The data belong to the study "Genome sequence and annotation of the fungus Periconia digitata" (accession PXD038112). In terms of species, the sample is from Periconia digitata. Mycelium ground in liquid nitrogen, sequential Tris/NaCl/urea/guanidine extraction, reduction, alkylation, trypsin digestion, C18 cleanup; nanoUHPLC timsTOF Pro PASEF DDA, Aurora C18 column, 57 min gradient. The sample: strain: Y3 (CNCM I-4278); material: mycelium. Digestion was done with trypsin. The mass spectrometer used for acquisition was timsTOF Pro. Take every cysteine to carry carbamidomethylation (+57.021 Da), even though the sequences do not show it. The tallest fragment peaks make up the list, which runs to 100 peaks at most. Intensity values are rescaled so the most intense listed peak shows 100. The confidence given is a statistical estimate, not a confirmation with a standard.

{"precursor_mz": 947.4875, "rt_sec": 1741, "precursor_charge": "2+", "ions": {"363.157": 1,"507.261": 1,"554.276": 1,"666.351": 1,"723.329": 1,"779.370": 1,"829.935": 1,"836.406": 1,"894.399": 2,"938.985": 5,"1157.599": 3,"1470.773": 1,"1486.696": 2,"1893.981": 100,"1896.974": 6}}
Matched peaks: 507.261 = y4 | 723.329 = y6 +TD | 836.406 = y7 +L | 1157.599 = y10 +ALH | 666.351 = b6 | 1470.773 = b14-H2O | 938.985 = parent-NH3 2+ | 1893.981 = parent
Candidates:
1. NPNVQLAALHLTDTCVK | 90%
Modifications: only the fixed ones | Molecular formula: C81H136N24O26S | Theoretical neutral mass: 1892.9778 Da | Intensity explained: 89% | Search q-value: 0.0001 | From protein: Vacuolar protein sorting-associated protein 27 (PDIGIT_LOCUS4740, A0A9W4UCE3) | Protein positions: 60-76 | Species: Periconia digitata | Observed mass: 1892.960 Da | Stretches of unproven order: N1-L6, A8-H10, T12-D13, T14-K17